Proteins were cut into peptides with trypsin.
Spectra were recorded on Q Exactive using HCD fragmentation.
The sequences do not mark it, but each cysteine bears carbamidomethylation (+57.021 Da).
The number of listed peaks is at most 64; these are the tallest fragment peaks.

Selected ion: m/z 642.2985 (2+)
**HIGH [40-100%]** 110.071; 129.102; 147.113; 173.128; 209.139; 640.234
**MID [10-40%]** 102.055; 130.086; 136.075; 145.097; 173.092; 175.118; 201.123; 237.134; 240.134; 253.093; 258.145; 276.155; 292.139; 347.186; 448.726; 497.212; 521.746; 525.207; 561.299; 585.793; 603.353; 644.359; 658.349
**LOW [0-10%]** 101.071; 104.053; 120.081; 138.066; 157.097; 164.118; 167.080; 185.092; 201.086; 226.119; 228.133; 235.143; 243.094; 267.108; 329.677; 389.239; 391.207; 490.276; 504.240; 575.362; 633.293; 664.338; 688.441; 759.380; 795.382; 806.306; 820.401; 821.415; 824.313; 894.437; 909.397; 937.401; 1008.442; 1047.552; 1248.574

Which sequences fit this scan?
(-17.03)-QFEHDPSLAEK
Reliability: almost certain

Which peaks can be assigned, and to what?
101.071 (Imm-Q), 102.055 (Imm-E), 110.071 (Imm-H), 120.081 (Imm-F), 129.102 (y1-18), 130.086 (y1-17), 147.113 (y1), 258.145 (y2-18), 276.155 (y2), 347.186 (y3), 448.726 (y8^2), 497.212 (a4), 504.240 (y9-18^2), 525.207 (b4), 633.293 (precursor-18^2), 640.234 (b5), 644.359 (y6), 759.380 (y7), 806.306 (b7-18), 824.313 (b7), 937.401 (b8), 1008.442 (b9)

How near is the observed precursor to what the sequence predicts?
Since the calculated m/z is 642.2988, the error works out to -0.4 ppm.

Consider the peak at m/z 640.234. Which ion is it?
m/z 640.234 is due to b5, that is, the first 5 residues (QFEHD), charge 1+.

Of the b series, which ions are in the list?
b4, b5, b7, b8 and b9.

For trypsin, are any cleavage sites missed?
No site was missed.